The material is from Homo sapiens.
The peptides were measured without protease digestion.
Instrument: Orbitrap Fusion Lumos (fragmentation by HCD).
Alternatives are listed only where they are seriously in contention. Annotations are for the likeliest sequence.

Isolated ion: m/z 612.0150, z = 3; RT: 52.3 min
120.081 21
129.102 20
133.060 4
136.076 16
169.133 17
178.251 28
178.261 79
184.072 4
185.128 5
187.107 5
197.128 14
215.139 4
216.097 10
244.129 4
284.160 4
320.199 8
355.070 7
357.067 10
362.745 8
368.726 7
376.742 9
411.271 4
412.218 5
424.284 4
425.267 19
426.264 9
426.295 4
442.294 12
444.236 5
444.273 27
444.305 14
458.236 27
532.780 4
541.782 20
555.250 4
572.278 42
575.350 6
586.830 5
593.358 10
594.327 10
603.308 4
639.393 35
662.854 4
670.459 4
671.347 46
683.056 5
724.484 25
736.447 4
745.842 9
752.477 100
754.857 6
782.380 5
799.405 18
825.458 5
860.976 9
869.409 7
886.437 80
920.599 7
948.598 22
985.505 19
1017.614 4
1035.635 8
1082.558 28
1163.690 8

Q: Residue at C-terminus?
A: A, that is, alanine.

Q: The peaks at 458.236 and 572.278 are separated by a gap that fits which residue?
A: Measured gap 114.042 versus residue mass 114.043: a match to asparagine (N).

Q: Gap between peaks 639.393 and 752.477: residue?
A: Delta = 113.084; match: leucine or isoleucine (L/I) (residue mass 113.084).

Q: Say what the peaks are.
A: {"b7": 752.48, "y8": 886.44, "y6": 671.35, "y5": 572.28, "b6": 639.39, "y10": 1082.56, "y4": 458.24, "a7": 724.48, "b9": 948.60, "y10 2+": 541.78, "y9": 985.51, "b8 2+": 425.27, "y7": 799.41, "int. PV-CO": 169.13, "int. PV": 197.13, "int. SQ": 216.10, "b7 2+": 376.74, "y16 2+": 860.98, "b10": 1035.64, "b6 2+": 320.20, "b11": 1163.69, "y8-NH3": 869.41, "a9": 920.60, "b2": 185.13, "y15 2+": 825.46, "int. PVSQ": 412.22, "y7-NH3": 782.38, "int. VS": 187.11, "y5-NH3": 555.25, "b10-H2O": 1017.61, "y10-H2O 2+": 532.78, "int. PVS": 284.16}

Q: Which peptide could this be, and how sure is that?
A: IAARLNIPVSQVNPRDA
Reliability: almost certain, 99%
Runners-up: none